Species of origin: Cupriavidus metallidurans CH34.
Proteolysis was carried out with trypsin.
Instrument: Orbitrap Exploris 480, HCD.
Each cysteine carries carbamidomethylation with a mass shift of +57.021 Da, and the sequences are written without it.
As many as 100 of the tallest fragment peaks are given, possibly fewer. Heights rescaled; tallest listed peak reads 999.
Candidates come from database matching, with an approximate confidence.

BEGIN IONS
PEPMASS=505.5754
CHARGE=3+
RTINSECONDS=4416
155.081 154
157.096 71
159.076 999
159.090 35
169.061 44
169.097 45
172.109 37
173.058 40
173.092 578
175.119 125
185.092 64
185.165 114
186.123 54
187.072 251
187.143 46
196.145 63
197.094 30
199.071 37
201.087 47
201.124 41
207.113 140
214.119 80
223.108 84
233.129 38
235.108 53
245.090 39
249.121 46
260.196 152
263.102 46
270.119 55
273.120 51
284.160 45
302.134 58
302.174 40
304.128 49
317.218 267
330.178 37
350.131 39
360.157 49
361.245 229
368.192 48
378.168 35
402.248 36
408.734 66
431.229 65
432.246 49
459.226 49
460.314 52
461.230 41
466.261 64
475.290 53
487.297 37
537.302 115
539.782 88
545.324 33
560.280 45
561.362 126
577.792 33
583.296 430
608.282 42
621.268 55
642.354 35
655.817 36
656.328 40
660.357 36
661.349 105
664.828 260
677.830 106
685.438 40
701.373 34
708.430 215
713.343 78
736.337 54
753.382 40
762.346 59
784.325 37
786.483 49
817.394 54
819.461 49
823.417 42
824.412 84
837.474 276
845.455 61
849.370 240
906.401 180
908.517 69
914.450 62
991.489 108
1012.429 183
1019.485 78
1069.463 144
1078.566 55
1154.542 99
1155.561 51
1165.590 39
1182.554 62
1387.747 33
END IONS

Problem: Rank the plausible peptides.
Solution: DAYSFDRDIDGLK
Estimated probability: 99%

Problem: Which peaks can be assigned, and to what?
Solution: 260.196 -> y2 +LK; 317.218 -> y3 +G; 432.246 -> y4 +D; 545.324 -> y5 +I; 660.357 -> y6 +D; 408.734 -> y7 2+ +R; 1078.566 -> y9 +FD; 539.782 -> y9 2+; 1165.590 -> y10 +S; 583.296 -> y10 2+; 664.828 -> y11 2+ +Y; 187.072 -> b2 +DA; 350.131 -> b3 +Y; 642.354 -> y6-H2O; 914.450 -> y8-NH3; 655.817 -> y11-H2O 2+; 169.061 -> b2-H2O; 159.076 -> a2
Probably mixed in: TAEFTVTLK (2+), giving 173.092 -> b2; 302.134 -> b3; 361.245 -> y3; 460.314 -> y4; 561.362 -> y5; 708.430 -> y6; 837.474 -> y7